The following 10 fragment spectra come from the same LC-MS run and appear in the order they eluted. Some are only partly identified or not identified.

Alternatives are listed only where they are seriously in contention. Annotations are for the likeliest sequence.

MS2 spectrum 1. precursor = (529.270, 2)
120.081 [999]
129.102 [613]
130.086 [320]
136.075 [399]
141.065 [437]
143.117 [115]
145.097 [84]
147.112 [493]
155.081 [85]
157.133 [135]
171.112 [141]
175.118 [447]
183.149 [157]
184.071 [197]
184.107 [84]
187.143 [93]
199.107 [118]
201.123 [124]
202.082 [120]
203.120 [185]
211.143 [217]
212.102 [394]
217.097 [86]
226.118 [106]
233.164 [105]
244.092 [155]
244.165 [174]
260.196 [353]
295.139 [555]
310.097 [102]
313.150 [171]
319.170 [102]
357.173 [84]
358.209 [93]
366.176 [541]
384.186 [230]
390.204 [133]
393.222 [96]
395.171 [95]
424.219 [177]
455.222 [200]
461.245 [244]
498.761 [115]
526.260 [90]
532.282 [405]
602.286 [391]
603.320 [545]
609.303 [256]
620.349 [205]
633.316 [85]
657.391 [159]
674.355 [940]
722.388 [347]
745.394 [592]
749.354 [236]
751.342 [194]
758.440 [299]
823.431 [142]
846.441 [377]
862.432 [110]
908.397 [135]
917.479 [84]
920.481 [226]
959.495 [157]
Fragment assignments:
175.118  y1 +R
319.170  y3 +GS
390.204  y4 +A
461.245  y5 +A
532.282  y6 +A
603.320  y7 +A
674.355  y8 +A
745.394  y9 +A
846.441  y10 +T
917.479  y11 +A
141.065  b1 +[Carbamyl]-P
212.102  b2 +A
313.150  b3 +T
384.186  b4 +A
455.222  b5 +A
526.260  b6 +A
295.139  b3-H2O
366.176  b4-H2O
184.107  a2
Best candidate: [Carbamyl]-PATAAAAAAGSR
Confidence in the match: 99%
Mods: carbamylation on the N-terminus
Molecular formula: C42H72N16O16
Monoisotopic mass: 1056.5312 Da

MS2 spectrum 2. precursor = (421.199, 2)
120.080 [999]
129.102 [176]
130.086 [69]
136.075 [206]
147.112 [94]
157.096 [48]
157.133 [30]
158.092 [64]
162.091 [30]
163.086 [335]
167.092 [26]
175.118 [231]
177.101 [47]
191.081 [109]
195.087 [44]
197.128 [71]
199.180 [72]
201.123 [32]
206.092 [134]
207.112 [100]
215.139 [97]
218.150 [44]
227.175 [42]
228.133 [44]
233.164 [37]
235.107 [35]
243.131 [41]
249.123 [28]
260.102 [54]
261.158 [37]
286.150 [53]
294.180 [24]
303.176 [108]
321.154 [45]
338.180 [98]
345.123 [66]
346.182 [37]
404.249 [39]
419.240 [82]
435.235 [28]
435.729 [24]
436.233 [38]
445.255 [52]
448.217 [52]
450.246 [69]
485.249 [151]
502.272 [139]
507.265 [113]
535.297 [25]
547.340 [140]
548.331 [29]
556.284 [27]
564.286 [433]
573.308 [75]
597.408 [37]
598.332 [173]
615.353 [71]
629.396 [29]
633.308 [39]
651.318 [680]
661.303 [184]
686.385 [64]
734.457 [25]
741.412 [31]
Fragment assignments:
175.118  y1 +R
303.176  y3 +GA
450.246  y4 +F
507.265  y5 +G
564.286  y6 +G
651.318  y7 +S
191.081  b1 +[Carbamyl]-F
158.092  y1-NH3
286.150  y3-NH3
633.308  y7-H2O
260.102  b2-H2O
163.086  a1
120.080  imm F
Best candidate: [Carbamyl]-FSGGFGAR
Confidence in the match: 99%
Mods: carbamylation on the N-terminus
Molecular formula: C37H52N12O11
Monoisotopic mass: 840.3879 Da

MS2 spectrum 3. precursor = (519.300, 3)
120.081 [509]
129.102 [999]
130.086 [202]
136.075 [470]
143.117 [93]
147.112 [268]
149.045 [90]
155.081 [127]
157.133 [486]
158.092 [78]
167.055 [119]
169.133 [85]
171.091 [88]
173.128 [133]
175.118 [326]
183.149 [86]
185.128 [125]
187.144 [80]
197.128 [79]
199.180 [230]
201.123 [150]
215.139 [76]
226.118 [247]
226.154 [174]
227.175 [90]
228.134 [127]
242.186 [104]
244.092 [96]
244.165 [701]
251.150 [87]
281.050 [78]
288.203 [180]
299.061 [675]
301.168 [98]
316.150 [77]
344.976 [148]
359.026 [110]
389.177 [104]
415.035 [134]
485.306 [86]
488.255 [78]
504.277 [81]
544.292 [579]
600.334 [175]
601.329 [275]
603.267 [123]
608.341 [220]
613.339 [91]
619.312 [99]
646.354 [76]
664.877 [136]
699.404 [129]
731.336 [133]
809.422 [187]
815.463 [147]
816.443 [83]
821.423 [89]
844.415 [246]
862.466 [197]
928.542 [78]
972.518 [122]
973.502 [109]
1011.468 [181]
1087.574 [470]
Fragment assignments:
147.112  y1 +K
244.165  y2 +P
485.306  y4 +QI
600.334  y5 +D
699.404  y6 +V
862.466  y7 +Y
1087.574  y9 +PQ
544.292  y9²⁺
608.341  y10²⁺ +K
664.877  y11²⁺ +I
228.134  b2 +[Carbamyl]-AI
129.102  y1-H2O
130.086  y1-NH3
972.518  y8-H2O
973.502  y8-NH3
226.154  b4-H2O²⁺
731.336  PQYVDQ internal
136.075  imm Y
Best candidate: [Carbamyl]-AIIKPQYVDQIPK
Confidence in the match: 99%
Mods: carbamylation on the N-terminus
Molecular formula: C72H118N18O20
Monoisotopic mass: 1554.8770 Da

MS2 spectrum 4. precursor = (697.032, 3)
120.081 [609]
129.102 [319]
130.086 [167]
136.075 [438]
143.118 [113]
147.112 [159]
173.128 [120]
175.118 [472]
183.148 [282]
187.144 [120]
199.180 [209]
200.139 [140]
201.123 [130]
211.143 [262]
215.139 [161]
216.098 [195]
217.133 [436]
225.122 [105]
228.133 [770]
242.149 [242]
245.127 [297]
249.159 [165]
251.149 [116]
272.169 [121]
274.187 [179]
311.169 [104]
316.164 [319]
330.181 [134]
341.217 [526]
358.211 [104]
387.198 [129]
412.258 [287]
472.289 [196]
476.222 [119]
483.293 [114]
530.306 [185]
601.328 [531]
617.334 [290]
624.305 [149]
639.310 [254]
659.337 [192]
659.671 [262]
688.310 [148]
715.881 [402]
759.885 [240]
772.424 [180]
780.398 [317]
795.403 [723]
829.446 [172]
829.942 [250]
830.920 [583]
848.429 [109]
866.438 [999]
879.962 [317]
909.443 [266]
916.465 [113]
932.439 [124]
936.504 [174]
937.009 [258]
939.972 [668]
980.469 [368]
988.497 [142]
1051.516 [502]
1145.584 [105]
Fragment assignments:
175.118  y1 +R
272.169  y2 +P
472.289  y4 +IS
601.328  y5 +E
639.310  y11²⁺
759.885  y13²⁺ +QI
795.403  y14²⁺ +A
830.920  y15²⁺ +A
866.438  y16²⁺ +A
939.972  y17²⁺ +F
988.497  y18²⁺ +P
659.337  y18³⁺
211.143  b2 +LP
358.211  b3 +F
228.133  y4-NH3²⁺
183.148  a2
173.128  IS-CO internal
201.123  IS internal
217.133  PF-CO internal
242.149  QI internal
245.127  PF internal
316.164  PFA internal
387.198  PFAA internal
120.081  imm F
659.671  y18³⁺ M+1
Best candidate: LPFAAAQIGNSFRN[Deamidated]EISPR
Confidence in the match: 85%
Also possible: LPFAAAQIGN[Deamidated]SFRNEISPR [15%]
Mods: deamidation on N14
Molecular formula: C93H145N27O28
Monoisotopic mass: 2088.0752 Da

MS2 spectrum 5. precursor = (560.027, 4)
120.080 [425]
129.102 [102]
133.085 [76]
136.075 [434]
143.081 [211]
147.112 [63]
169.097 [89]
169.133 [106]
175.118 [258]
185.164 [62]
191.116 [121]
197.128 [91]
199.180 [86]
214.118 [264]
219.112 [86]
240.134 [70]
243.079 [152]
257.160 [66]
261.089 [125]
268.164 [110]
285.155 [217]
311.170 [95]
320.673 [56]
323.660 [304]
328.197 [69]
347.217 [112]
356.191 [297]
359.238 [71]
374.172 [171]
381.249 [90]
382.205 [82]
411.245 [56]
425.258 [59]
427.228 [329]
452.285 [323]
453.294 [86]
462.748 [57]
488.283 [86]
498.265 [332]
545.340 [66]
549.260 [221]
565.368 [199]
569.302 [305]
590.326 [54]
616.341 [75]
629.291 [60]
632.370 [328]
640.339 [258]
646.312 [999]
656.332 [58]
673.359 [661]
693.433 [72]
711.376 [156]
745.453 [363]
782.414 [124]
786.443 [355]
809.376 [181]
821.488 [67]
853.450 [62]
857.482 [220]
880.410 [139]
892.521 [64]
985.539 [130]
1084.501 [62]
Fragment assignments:
175.118  y1 +R
549.260  y5
646.312  y6 +P
323.660  y6²⁺
809.376  y7 +Y
880.410  y8 +A
1084.501  y10 +GF
143.081  b2 +AA
214.118  b3 +A
285.155  b4 +A
356.191  b5 +A
427.228  b6 +A
498.265  b7 +A
569.302  b8 +A
640.339  b9 +A
711.376  b10 +A
782.414  b11 +A
853.450  b12 +A
629.291  y6-NH3
257.160  a4
328.197  a5
191.116  FA-CO internal
219.112  FA internal
120.080  imm F
136.075  imm Y
Best candidate: AAAAAAAAAAAAAAASGFAYPGTSER
Confidence in the match: 99%
Mods: none
Molecular formula: C96H149N29O33
Monoisotopic mass: 2236.0873 Da
Likely also present: PVALALQQALGQELAR, charge 3, m/z 559.99; its peaks: b2 197.128, b3 268.164, y3 359.238, b4 381.249, b5 452.285, y4 488.283, b6 565.368, y5 616.341, y6 673.359, y7 786.443, b8 821.488, y8 857.482, b9 892.521, y9 985.539

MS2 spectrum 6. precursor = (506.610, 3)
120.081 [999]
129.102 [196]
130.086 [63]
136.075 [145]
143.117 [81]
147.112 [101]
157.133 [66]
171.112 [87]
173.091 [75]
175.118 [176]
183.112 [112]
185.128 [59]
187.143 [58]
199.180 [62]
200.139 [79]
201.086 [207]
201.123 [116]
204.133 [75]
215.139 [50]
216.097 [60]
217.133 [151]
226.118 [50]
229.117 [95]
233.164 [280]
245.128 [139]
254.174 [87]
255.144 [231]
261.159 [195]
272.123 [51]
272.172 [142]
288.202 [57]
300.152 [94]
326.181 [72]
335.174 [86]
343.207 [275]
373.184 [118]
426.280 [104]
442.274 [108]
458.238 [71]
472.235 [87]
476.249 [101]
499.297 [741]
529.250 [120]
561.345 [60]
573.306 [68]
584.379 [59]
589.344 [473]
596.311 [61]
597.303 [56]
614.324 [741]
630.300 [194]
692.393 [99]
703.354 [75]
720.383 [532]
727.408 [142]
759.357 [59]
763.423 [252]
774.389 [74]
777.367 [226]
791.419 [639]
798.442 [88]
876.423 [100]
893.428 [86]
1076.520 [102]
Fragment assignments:
175.118  y1 +R
272.172  y2 +P
343.207  y3 +A
442.274  y4 +V
499.297  y5 +G
614.324  y6 +D
727.408  y7 +I
798.442  y8 +A
426.280  b3 +[Carbamyl]-RLL
589.344  b4 +Y
720.383  b5 +M
791.419  b6 +A
255.144  y2-NH3
326.181  y3-NH3
596.311  y6-H2O
703.354  b5-NH3
774.389  b6-NH3
561.345  a4
692.393  a5
763.423  a6
143.117  VA-CO internal
157.133  AI-CO internal
171.112  VA internal
185.128  AI internal
201.123  ID-CO internal
229.117  ID internal
272.123  DGV internal
300.152  AID internal
136.075  imm Y
Best candidate: [Carbamyl]-RLLYMAIDGVAPR
Confidence in the match: 99%
Mods: carbamylation on the N-terminus
Molecular formula: C67H112N20O18S
Monoisotopic mass: 1516.8184 Da

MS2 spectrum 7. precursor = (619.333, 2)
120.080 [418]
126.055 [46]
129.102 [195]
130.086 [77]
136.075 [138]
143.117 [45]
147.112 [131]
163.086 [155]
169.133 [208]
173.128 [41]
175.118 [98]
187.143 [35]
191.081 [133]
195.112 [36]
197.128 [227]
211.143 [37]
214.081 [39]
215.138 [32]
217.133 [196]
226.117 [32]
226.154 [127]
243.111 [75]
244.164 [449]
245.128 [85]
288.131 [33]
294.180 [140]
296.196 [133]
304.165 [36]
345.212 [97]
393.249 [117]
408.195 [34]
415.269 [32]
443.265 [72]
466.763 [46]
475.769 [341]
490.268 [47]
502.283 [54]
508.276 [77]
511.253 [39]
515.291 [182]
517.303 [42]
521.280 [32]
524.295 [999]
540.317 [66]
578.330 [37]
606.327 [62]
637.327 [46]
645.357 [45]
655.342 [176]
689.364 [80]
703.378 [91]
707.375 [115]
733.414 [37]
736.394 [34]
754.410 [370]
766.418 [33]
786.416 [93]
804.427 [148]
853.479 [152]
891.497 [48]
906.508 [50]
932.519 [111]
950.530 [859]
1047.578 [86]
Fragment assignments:
147.112  y1 +K
244.164  y2 +P
345.212  y3 +T
508.276  y4 +Y
655.342  y5 +F
754.410  y6 +V
853.479  y7 +V
950.530  y8 +P
475.769  y8²⁺
1047.578  y9 +P
524.295  y9²⁺
191.081  b1 +[Carbamyl]-F
288.131  b2 +P
129.102  y1-H2O
130.086  y1-NH3
226.154  y2-H2O
490.268  y4-H2O
637.327  y5-H2O
736.394  y6-H2O
932.519  y8-H2O
466.763  y8-H2O²⁺
515.291  y9-H2O²⁺
163.086  a1
169.133  PV-CO internal
195.112  PP internal
197.128  PV internal
294.180  PPV internal
296.196  PVV internal
393.249  PPVV internal
443.265  PVVF internal
511.253  VFYT internal
540.317  PPVVF internal
606.327  PVVFY internal
703.378  PPVVFY internal
707.375  PVVFYT internal
120.080  imm F
136.075  imm Y
Best candidate: [Carbamyl]-FPPVVFYTPK
Confidence in the match: 99%
Mods: carbamylation on the N-terminus
Molecular formula: C63H88N12O14
Monoisotopic mass: 1236.6543 Da

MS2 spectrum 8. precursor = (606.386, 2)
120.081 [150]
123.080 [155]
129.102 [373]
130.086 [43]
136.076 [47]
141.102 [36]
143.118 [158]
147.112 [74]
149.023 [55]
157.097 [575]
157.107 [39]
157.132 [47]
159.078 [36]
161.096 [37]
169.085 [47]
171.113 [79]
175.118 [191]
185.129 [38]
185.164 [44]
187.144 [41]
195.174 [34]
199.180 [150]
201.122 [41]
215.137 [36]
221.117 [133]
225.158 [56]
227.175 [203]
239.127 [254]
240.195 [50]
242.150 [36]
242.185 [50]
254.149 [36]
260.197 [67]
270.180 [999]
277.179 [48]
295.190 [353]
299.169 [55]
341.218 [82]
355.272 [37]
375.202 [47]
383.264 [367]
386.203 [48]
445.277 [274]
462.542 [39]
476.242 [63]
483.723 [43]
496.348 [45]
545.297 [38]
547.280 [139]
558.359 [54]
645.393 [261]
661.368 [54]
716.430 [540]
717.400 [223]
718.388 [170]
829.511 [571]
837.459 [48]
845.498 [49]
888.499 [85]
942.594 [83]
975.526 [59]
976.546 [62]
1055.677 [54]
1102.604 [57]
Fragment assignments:
147.112  y1 +K
260.197  y2 +L
445.277  y4 +GQ
558.359  y5 +I
645.393  y6 +S
716.430  y7 +A
829.511  y8 +I
942.594  y9 +I
1055.677  y10 +L
157.097  b1 +[Carbamyl]-L
270.180  b2 +L
383.264  b3 +I
496.348  b4 +I
130.086  y1-NH3
129.102  a1
242.185  a2
355.272  a3
143.118  IG-CO internal
157.132  IA-CO internal
159.078  AS internal
171.113  IG internal
185.129  IA internal
199.180  LI-CO internal
201.122  SI internal
227.175  LI internal
242.150  QL internal
299.169  IGQ internal
386.203  SIGQ internal
Best candidate: [Carbamyl]-LLIIASIGQLK
Confidence in the match: 99%
Mods: carbamylation on the N-terminus
Molecular formula: C56H102N14O15
Monoisotopic mass: 1210.7649 Da

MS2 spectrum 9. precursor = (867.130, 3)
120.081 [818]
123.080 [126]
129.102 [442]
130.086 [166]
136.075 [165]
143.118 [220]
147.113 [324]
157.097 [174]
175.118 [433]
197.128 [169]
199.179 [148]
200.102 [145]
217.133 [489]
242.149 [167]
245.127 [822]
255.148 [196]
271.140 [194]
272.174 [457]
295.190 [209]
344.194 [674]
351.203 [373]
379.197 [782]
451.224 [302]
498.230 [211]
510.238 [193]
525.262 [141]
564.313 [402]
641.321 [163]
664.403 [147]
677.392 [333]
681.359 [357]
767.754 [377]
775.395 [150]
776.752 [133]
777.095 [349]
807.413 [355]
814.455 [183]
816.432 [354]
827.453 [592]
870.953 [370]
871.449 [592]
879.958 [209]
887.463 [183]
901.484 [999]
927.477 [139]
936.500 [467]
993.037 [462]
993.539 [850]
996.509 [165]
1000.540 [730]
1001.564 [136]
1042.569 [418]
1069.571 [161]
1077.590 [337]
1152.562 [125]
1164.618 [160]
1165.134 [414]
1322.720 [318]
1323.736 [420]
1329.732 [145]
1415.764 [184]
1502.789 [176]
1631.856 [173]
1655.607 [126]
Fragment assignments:
175.118  y1 +R
451.224  y3 +FE
564.313  y4 +L
677.392  y5 +L
814.455  y6 +H
901.484  y7 +S
1000.540  y8 +V
1415.764  y12
1502.789  y13 +S
879.958  y15²⁺ +QQ
936.500  y16²⁺ +L
993.037  y17²⁺ +L
1042.569  y18²⁺ +V
1164.618  y20²⁺ +PF
157.097  b2 +VG
807.413  y14-NH3²⁺
870.953  y15-H2O²⁺
871.449  y15-NH3²⁺
927.477  y16-H2O²⁺
498.230  b5-H2O
129.102  a2
217.133  PF-CO internal
242.149  LQ internal
245.127  PF internal
344.194  PFV internal
120.081  imm F
993.539  y17²⁺ M+1
Best candidate: VGN[Deamidated]PFVLLQQSSSQLVSHLLFER
Confidence in the match: 80%
Also possible: VGNPFVLLQQSSSQLVSHLLFER as its M+1 isotope [20%]

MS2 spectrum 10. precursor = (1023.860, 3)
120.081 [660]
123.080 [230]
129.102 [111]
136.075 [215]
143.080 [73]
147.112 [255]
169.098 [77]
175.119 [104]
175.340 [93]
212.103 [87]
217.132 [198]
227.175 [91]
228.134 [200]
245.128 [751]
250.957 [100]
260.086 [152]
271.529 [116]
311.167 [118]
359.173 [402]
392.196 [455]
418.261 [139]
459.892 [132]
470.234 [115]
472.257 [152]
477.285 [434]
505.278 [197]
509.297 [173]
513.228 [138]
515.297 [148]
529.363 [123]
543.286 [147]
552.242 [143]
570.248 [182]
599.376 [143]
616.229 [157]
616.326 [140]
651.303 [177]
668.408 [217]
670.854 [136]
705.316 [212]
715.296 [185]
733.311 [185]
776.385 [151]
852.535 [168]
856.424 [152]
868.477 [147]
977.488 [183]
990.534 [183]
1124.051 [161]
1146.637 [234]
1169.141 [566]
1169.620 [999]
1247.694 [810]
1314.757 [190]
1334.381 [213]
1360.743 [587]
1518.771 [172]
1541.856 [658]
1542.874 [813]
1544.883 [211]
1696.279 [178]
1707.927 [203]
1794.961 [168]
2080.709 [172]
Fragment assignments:
147.112  y1 +K
418.261  y4 +TGL
668.408  y6 +HI
852.535  y8 +IA
1146.637  y10 +YM
1247.694  y11 +T
1360.743  y12 +L
1544.883  y14 +AL
1707.927  y15 +Y
1794.961  y16 +S
1169.141  y21²⁺
260.086  b3 +SGD
733.311  b8
129.102  y1-H2O
513.228  b6-CH4SO
570.248  b7-CH4SO
616.229  b7-H2O
715.296  b8-H2O
228.134  GLG internal
359.173  PFN internal
472.257  PFNI internal
120.081  imm F
136.075  imm Y
Best candidate: SGDM[Oxidation]GLGVPFNIASYALLTYMIAHITGLK
Confidence in the match: 90%
Mods: oxidation on M4
Molecular formula: C140H221N33O40S2
Monoisotopic mass: 3068.5715 Da

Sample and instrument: The sample derives from Homo sapiens. Sample details: run type: fraction series; strain: HEK293; material: cells; dose: 1 mg peptide; fraction: 04. Proteolysis was carried out with trypsin. Which fragmentation method? HCD.